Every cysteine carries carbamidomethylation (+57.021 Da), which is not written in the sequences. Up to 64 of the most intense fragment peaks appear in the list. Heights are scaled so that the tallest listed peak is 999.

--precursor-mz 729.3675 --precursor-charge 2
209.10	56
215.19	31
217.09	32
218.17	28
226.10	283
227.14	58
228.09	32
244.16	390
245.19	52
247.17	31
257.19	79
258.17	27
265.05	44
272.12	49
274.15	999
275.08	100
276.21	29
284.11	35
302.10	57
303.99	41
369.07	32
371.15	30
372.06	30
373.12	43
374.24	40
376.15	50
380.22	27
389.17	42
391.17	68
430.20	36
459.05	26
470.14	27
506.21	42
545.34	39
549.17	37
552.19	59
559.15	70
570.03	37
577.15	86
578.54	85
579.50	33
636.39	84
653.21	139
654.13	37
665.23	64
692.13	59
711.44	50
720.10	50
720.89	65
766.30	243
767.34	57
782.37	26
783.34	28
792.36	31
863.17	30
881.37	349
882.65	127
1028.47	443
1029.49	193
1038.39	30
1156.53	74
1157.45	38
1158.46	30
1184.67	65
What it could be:
1. SVDKFDLTYDVR, probability 99%
Elemental formula: C65H100N16O22; Calculated monoisotopic mass: 1456.7198 Da; Matched intensity: 55%; Bonds covered: 9 of 11; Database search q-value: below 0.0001; Source protein: RNA polymerase sigma-F factor (sigF, P07860); Residues: 73-84; Taxon: Bacillus subtilis; Neutral mass: 1456.720 Da; Residues whose order the peaks leave open: S1-V2, V11-R12
Fragment assignments: y2-NH3 at 257.19, y2 at 274.15, b3-H2O at 284.11, b3 at 302.10, y3-H2O at 371.15, y3 at 389.17, b4 at 430.20, a5 at 549.17, y4 at 552.19, b5-H2O at 559.15, b5 at 577.15, y9²⁺ at 578.54, y10²⁺ at 636.39, y5 at 653.21, y5+i at 654.13, y6 at 766.30, y6+i at 767.34, y7 at 881.37, y8 at 1028.47, y8+i at 1029.49

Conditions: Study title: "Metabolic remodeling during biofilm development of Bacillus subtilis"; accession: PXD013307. This one is from Bacillus subtilis subsp. subtilis NCIB 3610 = ATCC 6051 = DSM 10. Sample conditions: strain: NCIB 3610; material: pellicle biofilm cells; time: 32 h. Digestion was done with trypsin. Fragmentation was carried out by HCD. MS2 resolution: low (0.5 m/z tolerance).